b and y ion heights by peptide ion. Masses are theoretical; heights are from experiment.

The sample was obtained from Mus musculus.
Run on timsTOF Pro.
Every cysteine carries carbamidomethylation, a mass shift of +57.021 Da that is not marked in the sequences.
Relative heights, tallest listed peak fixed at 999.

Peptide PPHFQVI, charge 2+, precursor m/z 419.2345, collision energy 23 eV
332.172 (I=271) [b3]
359.229 (I=175) [y3]
479.240 (I=438) [b4]
607.299 (I=999) [b5]
643.356 (I=137) [y5]
706.367 (I=598) [b6]
740.409 (I=156) [y6]

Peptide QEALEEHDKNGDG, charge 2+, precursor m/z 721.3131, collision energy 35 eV
329.146 (I=561) [b3]
362.131 (I=629) [y4]
442.230 (I=775) [b4]
490.226 (I=685) [y5]
571.272 (I=685) [b5]
605.253 (I=629) [y6]
700.315 (I=561) [b6]
742.311 (I=550) [y7]
837.374 (I=517) [b7]
871.354 (I=999) [y8]
952.401 (I=393) [b8]
1000.397 (I=606) [y9]
1080.496 (I=954) [b9]

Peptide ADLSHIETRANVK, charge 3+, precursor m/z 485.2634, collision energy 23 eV
300.155 (I=245) [b3]
344.709 (I=435) [y6^2]
383.690 (I=365) [b7^2]
465.772 (I=314) [y8^2]
512.265 (I=287) [b9^2]
524.246 (I=384) [b5]
534.301 (I=578) [y9^2]
577.817 (I=999) [y10^2]
604.805 (I=301) [b11^2]
634.359 (I=883) [y11^2]
637.330 (I=204) [b6]
654.339 (I=435) [b12^2]
688.410 (I=199) [y6]
691.873 (I=634) [y12^2]
766.373 (I=236) [b7]
817.453 (I=472) [y7]
930.537 (I=236) [y8]

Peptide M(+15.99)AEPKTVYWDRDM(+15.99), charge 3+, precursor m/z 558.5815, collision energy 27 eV
348.122 (I=464) [b3]
437.181 (I=666) [y3]
451.179 (I=596) [y6^2]
500.713 (I=464) [y7^2]
551.237 (I=373) [y8^2]
552.208 (I=676) [y4]
663.811 (I=525) [y10^2]
674.318 (I=91) [b6]
728.332 (I=666) [y11^2]
738.288 (I=777) [y5]
763.851 (I=616) [y12^2]
773.386 (I=676) [b7]
901.351 (I=999) [y6]
936.450 (I=323) [b8]
1000.419 (I=646) [y7]

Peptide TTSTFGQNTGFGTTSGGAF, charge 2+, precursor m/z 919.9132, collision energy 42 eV
438.198 (I=923) [y5]
538.251 (I=170) [b5]
539.246 (I=811) [y6]
640.294 (I=735) [y7]
697.315 (I=905) [y8]
723.331 (I=961) [b7]
837.374 (I=452) [b8]
844.384 (I=773) [y9]
901.405 (I=754) [y10]
938.421 (I=999) [b9]
995.443 (I=528) [b10]
1002.453 (I=434) [y11]

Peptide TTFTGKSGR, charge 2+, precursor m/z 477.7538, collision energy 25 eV
319.172 (I=408) [y3]
447.267 (I=958) [y4]
504.289 (I=795) [y5]
605.337 (I=999) [y6]
723.367 (I=856) [b7]
752.405 (I=897) [y7]
853.453 (I=245) [y8]

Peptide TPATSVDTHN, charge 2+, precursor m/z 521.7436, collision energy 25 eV
371.167 (I=471) [y3]
371.193 (I=520) [b4]
458.225 (I=561) [b5]
486.194 (I=438) [y4]
557.293 (I=272) [b6]
585.263 (I=314) [y5]
672.295 (I=999) [y6]
672.320 (I=239) [b7]
773.342 (I=776) [y7]
773.368 (I=347) [b8]
844.380 (I=371) [y8]
910.427 (I=173) [b9]
941.432 (I=371) [y9]

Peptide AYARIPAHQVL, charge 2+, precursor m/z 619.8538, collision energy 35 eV
359.229 (I=367) [y3]
462.246 (I=679) [b4]
496.288 (I=408) [y4]
567.325 (I=231) [y5]
575.330 (I=584) [b5]
664.378 (I=238) [y6]
672.383 (I=238) [b6]
743.420 (I=639) [b7]
777.462 (I=510) [y7]
880.479 (I=999) [b8]
1004.600 (I=353) [y9]
1008.537 (I=285) [b9]

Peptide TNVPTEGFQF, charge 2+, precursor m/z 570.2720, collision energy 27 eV
315.166 (I=352) [b3]
412.219 (I=380) [b4]
513.267 (I=609) [b5]
627.277 (I=380) [y5]
642.309 (I=999) [b6]
699.331 (I=466) [b7]
825.378 (I=647) [y7]
846.399 (I=580) [b8]
974.458 (I=304) [b9]

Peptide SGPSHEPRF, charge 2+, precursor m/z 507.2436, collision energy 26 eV
322.187 (I=135) [y2]
329.146 (I=277) [b4]
419.240 (I=547) [y3]
466.204 (I=419) [b5]
548.283 (I=364) [y4]
595.247 (I=999) [b6]
685.342 (I=378) [y5]
772.374 (I=297) [y6]
869.426 (I=169) [y7]
926.448 (I=398) [y8]

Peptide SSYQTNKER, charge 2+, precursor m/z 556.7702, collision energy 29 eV
304.162 (I=312) [y2]
338.135 (I=327) [b3]
432.257 (I=244) [y3]
466.193 (I=175) [b4]
546.299 (I=400) [y4]
567.241 (I=249) [b5]
647.347 (I=999) [y5]
775.406 (I=828) [y6]
809.379 (I=273) [b7]
938.421 (I=93) [b8]
938.469 (I=390) [y7]
1025.501 (I=44) [y8]